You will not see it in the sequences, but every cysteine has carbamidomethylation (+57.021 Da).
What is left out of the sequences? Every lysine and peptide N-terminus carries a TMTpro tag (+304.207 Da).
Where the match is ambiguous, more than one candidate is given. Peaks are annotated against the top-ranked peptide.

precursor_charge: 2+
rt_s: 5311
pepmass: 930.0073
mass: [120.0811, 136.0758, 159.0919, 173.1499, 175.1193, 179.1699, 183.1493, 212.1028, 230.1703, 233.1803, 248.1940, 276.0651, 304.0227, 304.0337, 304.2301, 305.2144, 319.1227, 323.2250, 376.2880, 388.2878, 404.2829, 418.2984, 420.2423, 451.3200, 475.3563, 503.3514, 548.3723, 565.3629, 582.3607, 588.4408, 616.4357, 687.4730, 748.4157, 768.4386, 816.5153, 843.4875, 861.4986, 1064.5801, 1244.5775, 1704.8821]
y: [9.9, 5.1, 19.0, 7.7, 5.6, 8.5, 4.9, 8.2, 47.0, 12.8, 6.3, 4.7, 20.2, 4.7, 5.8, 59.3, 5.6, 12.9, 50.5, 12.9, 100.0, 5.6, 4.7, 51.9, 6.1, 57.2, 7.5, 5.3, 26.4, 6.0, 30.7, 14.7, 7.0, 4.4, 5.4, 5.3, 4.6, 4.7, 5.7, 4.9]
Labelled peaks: b_1+ = 404.2829 | cleaved tag = 305.2144 | b_2+ = 503.3514 | y_1+ = 451.3200 | a_1+ = 376.2880 | b_3+ = 616.4357 | y_2+ = 582.3607 | imm W = 159.0919 | b_4+ = 687.4730 | a_2+ = 475.3563 | a_3+ = 588.4408 | b_5+ = 816.5153 | internal-DC = 276.0651 | y_3+ = 768.4386
Proposed peptide: VVLAEDCWMK [very high]
Error: +1.2 ppm; Bonds covered: 8 of 9; Source protein: Guanidino acid hydrolase, mitochondrial (Agmat, Q0D2L3); Location: 245-254; Measured neutral mass: 1858.000 Da; Stretches of unproven order: D6-C7

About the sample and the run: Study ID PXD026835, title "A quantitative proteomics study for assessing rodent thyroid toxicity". The biological source of the sample is Rattus norvegicus. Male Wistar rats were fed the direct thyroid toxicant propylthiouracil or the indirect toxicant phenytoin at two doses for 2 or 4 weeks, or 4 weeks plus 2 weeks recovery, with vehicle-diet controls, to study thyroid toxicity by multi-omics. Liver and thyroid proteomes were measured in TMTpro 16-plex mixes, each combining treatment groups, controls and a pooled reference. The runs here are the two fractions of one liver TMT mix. Sample conditions: strain: Wistar (RjHan:WI), male; material: liver; fraction: 1. Protein digestion was performed with trypsin. MS/MS on Q Exactive HF, fragmentation by HCD.